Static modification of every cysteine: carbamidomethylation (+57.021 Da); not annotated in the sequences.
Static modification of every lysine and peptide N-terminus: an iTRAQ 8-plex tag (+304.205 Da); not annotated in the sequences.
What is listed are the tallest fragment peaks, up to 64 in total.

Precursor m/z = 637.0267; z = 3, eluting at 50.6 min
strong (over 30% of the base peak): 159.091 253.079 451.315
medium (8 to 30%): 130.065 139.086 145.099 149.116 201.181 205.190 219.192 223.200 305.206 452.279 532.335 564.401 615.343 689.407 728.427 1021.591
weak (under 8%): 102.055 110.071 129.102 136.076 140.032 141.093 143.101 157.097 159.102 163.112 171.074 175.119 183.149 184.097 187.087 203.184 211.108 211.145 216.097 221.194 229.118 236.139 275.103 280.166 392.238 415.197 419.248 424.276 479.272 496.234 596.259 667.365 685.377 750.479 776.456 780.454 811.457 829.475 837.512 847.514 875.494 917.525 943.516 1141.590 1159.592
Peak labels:
451.315	y_1
564.401	y_2
750.479	y_3
837.512	y_4
452.279	b_1
615.343	b_2
728.427	b_3
829.475	b_4
943.516	b_5
1159.592	b_7
811.457	b_4-H2O
1141.590	b_7-H2O
102.055	Imm-E
136.076	Imm-Y
159.091	Imm-W
Best candidate: FYLTNESWIK
Conf.: very high, 99%
Modifications: only the fixed ones
Error: -1.2 ppm
Intensity explained: 33%
Organism: Penaeus vannamei
Residues the ladder does not order: none

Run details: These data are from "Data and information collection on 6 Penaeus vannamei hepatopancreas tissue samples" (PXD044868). Sampled organism(s): Penaeus vannamei. Sample details: material: hepatopancreas; treatment: white spot syndrome virus infection; time: 12 h post infection. Protease: trypsin. MS instrument: Q Exactive HF.